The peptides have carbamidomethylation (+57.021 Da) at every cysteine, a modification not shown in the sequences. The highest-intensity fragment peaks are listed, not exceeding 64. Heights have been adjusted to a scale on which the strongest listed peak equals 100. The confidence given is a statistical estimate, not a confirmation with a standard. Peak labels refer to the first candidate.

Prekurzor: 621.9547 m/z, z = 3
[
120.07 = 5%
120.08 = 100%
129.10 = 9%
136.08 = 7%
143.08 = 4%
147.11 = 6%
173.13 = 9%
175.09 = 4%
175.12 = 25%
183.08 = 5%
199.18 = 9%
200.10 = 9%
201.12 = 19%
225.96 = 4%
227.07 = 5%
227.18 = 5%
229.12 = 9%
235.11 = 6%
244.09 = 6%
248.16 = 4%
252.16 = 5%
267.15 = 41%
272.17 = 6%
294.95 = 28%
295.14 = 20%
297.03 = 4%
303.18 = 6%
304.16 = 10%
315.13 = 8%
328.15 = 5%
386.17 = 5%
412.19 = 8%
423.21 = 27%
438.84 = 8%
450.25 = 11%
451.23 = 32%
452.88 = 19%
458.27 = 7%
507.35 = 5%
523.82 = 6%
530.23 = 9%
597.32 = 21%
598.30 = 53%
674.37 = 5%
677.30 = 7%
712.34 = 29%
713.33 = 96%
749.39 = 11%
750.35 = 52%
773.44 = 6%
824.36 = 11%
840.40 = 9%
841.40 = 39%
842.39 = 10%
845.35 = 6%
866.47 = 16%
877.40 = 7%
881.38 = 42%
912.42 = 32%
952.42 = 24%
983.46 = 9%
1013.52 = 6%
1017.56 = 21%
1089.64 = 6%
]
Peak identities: 120.08 -> imm(F); 143.08 -> internal AA; 175.12 -> y1; 200.10 -> internal AQ; 244.09 -> internal QD; 267.15 -> a2; 295.14 -> b2; 304.16 -> y2; 315.13 -> internal AQD; 328.15 -> internal PTE; 386.17 -> internal AAQD; 412.19 -> y6-H2O++; 423.21 -> b3; 451.23 -> y3; 530.23 -> internal PTEMA; 598.30 -> y4; 713.33 -> y5; 750.35 -> b6; 824.36 -> y6-NH3; 841.40 -> y6; 881.38 -> b7; 912.42 -> y7; 952.42 -> b8; 983.46 -> y8
Candidates, best first:
1. FFQPTEMAAQDFFQ[Deamidated]R (prob. 90%)
2. FFQPTEMAAQ[Deamidated]DFFQR (prob. 5%)
Mass error: +6.7 ppm
Protein: AP-2 complex subunit alpha-1 (AP2A1, O95782)
Location: 864-878

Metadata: Sample: Homo sapiens. Digestion was done with trypsin. Fragmented by HCD.